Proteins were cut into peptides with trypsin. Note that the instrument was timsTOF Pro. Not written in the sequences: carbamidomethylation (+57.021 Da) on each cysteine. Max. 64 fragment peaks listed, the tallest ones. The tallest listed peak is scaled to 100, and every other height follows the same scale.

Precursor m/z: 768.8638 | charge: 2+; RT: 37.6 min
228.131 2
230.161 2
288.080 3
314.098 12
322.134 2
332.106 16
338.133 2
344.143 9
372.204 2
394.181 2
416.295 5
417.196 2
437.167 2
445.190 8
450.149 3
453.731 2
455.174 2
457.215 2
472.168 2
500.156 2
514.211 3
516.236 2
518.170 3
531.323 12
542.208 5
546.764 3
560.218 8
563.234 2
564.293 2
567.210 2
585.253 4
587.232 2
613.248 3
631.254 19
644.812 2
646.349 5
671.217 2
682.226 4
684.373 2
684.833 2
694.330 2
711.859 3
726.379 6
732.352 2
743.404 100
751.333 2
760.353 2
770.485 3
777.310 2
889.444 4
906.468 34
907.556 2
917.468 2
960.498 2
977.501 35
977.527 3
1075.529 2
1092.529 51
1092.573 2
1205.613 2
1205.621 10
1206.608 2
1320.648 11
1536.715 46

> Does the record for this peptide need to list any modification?
Negative.

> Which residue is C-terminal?
Arginine (R)

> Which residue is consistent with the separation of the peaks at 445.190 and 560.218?
The two peaks differ by 115.028; this matches aspartate (D), residue mass 115.027.

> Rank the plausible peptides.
{"DTDIDAYPDDKLR": "99%"}

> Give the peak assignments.
314.10  b3-H2O
332.11  b3
344.14  internal DID
372.20  y6^2
416.30  y3
417.20  a4
445.19  b4
453.73  y7^2
531.32  y4
542.21  b5-H2O
546.76  y9^2
560.22  b5
613.25  b6-H2O
631.25  b6
646.35  y5
726.38  y6-NH3
743.40  y6
760.35  precursor-NH3^2
889.44  y7-NH3
906.47  y7
977.50  y8
1092.53  y9
1205.61  y10
1206.61  y10 isotope
1320.65  y11
1536.72  precursor

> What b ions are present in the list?
b3, b4, b5 and b6.